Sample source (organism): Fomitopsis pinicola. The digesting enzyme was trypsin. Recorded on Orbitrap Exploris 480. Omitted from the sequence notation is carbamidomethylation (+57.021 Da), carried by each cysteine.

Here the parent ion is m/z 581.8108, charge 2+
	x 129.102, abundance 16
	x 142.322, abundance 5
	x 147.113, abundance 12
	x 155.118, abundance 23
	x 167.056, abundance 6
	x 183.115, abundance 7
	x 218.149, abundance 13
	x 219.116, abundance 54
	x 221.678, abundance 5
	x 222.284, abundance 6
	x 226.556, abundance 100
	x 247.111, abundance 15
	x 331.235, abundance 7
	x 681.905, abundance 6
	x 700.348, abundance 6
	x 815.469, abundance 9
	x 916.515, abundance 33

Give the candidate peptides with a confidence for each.
- M[Oxidation]VTGDQLAIAK | near certain, 99%

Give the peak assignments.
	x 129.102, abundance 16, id y(1)-H2O
	x 142.322, abundance 5, id ?
	x 147.113, abundance 12, id y(1)
	x 155.118, abundance 23, id ?
	x 167.056, abundance 6, id ?
	x 183.115, abundance 7, id b(2)-CH4SO
	x 218.149, abundance 13, id y(2)
	x 219.116, abundance 54, id a(2)
	x 221.678, abundance 5, id ?
	x 222.284, abundance 6, id ?
	x 226.556, abundance 100, id ?
	x 247.111, abundance 15, id b(2)
	x 331.235, abundance 7, id y(3)
	x 681.905, abundance 6, id ?
	x 700.348, abundance 6, id ?
	x 815.469, abundance 9, id y(8)
	x 916.515, abundance 33, id y(9)